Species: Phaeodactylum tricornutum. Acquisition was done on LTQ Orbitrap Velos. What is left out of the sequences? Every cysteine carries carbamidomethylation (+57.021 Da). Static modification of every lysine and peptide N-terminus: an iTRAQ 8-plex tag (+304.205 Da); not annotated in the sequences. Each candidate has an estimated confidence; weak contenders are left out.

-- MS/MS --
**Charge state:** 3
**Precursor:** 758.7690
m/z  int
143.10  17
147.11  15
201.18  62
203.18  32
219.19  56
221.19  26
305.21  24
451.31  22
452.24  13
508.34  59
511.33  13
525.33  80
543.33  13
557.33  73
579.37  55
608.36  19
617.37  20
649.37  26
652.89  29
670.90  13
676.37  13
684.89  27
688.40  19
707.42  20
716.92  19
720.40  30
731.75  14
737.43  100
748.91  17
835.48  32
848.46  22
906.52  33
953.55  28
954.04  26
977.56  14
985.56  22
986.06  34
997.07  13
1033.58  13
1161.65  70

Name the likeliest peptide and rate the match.
* M[Oxidation]KTQPSAAGAQAGK (prob. 99%)

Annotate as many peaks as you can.
tag ion at 305.21, y1 at 451.31, b1 at 452.24, y2 at 508.34, b4++ at 557.33, y3 at 579.37, y13+++ at 608.36, b6++ at 649.37, b7-NH3++ at 676.37, b7++ at 684.89, y4 at 707.42, b8++ at 720.40, precursor-CH4SO+++ at 737.43, b9++ at 748.91, y6 at 835.48, b11++ at 848.46, y7 at 906.52, y8 at 977.56, y10 at 1161.65